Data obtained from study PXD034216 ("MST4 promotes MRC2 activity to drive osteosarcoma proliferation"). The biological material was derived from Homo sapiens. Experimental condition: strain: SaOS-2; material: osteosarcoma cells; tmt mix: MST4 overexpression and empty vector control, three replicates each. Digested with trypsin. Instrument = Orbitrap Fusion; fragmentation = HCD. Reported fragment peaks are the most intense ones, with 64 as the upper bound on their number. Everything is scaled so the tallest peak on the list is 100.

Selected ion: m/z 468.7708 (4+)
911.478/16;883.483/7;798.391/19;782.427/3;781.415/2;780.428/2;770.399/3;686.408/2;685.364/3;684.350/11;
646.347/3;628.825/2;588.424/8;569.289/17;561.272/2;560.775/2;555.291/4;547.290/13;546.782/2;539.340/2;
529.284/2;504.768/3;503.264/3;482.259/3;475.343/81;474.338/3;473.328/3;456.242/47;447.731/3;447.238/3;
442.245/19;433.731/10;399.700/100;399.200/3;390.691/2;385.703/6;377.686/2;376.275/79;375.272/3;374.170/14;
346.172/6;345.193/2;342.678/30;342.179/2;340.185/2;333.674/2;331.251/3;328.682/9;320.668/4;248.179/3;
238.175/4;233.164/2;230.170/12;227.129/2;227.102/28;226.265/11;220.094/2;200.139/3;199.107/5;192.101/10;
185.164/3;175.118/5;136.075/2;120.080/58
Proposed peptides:
1) [TMT6plex]-DTTHNLPEFIVK[TMT6plex] (secure, 99%)
Modifications: a TMT 6/10/11-plex tag on the N-terminus and a TMT 6/10/11-plex tag on K12; Elemental formula: C80[13C]8H140N18[15N]2O24; Calculated mass: 1871.0558 Da; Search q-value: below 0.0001; Protein match: Plexin-B2 (PLXNB2, O15031); Precursor neutral mass: 1871.054 Da
Marked peaks: 376.275 [y1], 475.343 [y2], 238.175 [y2²⁺], 588.424 [y3], 345.193 [b1], 547.290 [b3], 684.350 [b4], 342.678 [b4²⁺], 798.391 [b5], 399.700 [b5²⁺], 911.478 [b6], 456.242 [b6²⁺], 504.768 [b7²⁺], 569.289 [b8²⁺], 529.284 [b3-H2O], 333.674 [b4-H2O²⁺], 390.691 [b5-H2O²⁺], 447.238 [b6-H2O²⁺], 447.731 [b6-NH3²⁺], 560.775 [b8-NH3²⁺], 770.399 [a5], 883.483 [a6], 199.107 [int. PE-CO], 227.102 [int. PE], 340.185 [int. LPE], 374.170 [int. PEF], 120.080 [imm F], 230.170 [tag ion], 561.272 [b8-NH3²⁺ 13C]